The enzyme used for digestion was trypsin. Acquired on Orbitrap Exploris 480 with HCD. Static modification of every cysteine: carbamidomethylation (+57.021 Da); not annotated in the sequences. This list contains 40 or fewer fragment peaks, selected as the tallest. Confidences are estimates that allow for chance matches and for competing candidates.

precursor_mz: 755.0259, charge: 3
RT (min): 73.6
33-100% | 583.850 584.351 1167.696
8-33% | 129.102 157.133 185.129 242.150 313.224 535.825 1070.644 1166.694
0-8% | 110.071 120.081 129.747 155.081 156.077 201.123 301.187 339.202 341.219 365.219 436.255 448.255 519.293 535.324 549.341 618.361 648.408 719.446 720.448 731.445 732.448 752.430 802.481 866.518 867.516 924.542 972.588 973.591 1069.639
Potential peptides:
* KADMVDDPELMELVEMEIR (prob. 25%)
* SAEYLTKDM[+15.9949]DENNISAFLGK isolated at M+1 (prob. 5%)
The fragments do not clearly separate these candidates.
Measured neutral mass: 2262.056 Da
Explained peaks under the best match: nothing assigned